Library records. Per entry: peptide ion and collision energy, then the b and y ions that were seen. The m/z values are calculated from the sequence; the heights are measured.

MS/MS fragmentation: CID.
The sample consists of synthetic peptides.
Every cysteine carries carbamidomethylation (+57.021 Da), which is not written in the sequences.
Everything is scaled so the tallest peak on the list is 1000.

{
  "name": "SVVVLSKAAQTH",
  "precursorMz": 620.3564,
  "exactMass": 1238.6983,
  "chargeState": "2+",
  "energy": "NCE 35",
  "peaks": [[187.108, 60, "b2"], [257.124, 100, "y2"], [286.176, 230, "b3"], [357.231, 70, "b7^2"], [371.696, 30, "y7^2"], [385.245, 220, "b4"], [392.750, 20, "b8^2"], [428.238, 70, "y8^2"], [456.220, 170, "y4"], [477.772, 340, "y9^2"], [492.298, 50, "b10^2"], [498.329, 150, "b5"], [527.257, 1000, "y5"], [542.822, 100, "b11^2"], [576.840, 100, "y11^2"], [585.361, 150, "b6"], [655.352, 240, "y6"], [713.456, 50, "b7"], [742.384, 660, "y7"], [784.493, 90, "b8"], [855.530, 710, "b9"], [954.537, 300, "y9"], [983.588, 190, "b10"], [1053.605, 70, "y10"], [1084.636, 190, "b11"]]
}

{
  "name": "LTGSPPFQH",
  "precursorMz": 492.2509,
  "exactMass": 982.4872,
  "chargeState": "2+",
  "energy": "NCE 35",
  "peaks": [[156.077, 10, "y1"], [215.139, 280, "b2"], [272.160, 10, "b3"], [313.158, 120, "y5^2"], [356.674, 20, "y6^2"], [359.193, 390, "b4"], [385.185, 70, "y7^2"], [431.204, 10, "y3"], [435.709, 190, "y8^2"], [456.245, 50, "b5"], [528.257, 50, "y4"], [625.309, 1000, "y5"], [700.366, 10, "b7"], [712.341, 60, "y6"], [769.363, 700, "y7"], [828.425, 30, "b8"], [870.410, 50, "y8"]]
}

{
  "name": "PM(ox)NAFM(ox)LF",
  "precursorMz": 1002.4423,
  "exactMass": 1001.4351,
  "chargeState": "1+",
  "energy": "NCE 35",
  "peaks": [[359.138, 180, "b3"], [426.206, 40, "y3"], [430.175, 260, "b4"], [573.274, 60, "y4"], [577.244, 320, "b5"], [644.311, 40, "y5"], [724.279, 380, "b6"], [758.354, 100, "y6"], [837.363, 1000, "b7"], [905.390, 30, "y7"]]
}

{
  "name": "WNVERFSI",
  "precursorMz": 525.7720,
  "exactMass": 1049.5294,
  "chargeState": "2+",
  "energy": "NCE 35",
  "peaks": [[219.134, 140, "y2"], [301.130, 490, "b2"], [343.174, 10, "b5^2"], [366.202, 90, "y3"], [375.711, 70, "y6^2"], [400.198, 230, "b3"], [416.709, 50, "b6^2"], [432.732, 40, "y7^2"], [460.225, 430, "b7^2"], [522.303, 10, "y4"], [651.346, 560, "y5"], [685.342, 100, "b5"], [750.414, 1000, "y6"], [832.410, 150, "b6"], [864.457, 150, "y7"], [919.442, 150, "b7"]]
}

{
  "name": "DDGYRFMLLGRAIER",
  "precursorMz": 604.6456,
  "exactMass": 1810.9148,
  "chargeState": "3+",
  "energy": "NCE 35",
  "peaks": [[443.182, 333, "b7^2"], [488.283, 222, "y4"], [662.827, 111, "b11^2"], [754.315, 333, "b6"], [791.438, 222, "y13^2"], [819.409, 1000, "b14^2"], [998.440, 111, "b8"]]
}

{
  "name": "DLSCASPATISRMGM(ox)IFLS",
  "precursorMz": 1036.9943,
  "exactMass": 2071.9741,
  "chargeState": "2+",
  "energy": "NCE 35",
  "peaks": [[479.286, 10, "y4"], [547.218, 20, "b5"], [626.322, 20, "y5"], [634.250, 40, "b6"], [683.343, 20, "y6"], [731.303, 20, "b7"], [797.855, 60, "b15^2"], [802.340, 30, "b8"], [814.384, 60, "y7"], [854.397, 280, "b16^2"], [879.423, 20, "y16^2"], [903.388, 30, "b9"], [922.939, 30, "y17^2"], [927.931, 740, "b17^2"], [970.485, 150, "y8"], [979.481, 30, "y18^2"], [984.473, 1000, "b18^2"], [1016.472, 60, "b10"], [1057.517, 160, "y9"], [1103.504, 20, "b11"], [1170.601, 50, "y10"], [1259.605, 70, "b12"], [1271.649, 60, "y11"], [1342.686, 10, "y12"], [1390.645, 70, "b13"], [1439.739, 150, "y13"], [1447.667, 20, "b14"], [1526.771, 40, "y14"], [1594.702, 40, "b15"], [1597.808, 10, "y15"], [1707.786, 60, "b16"]]
}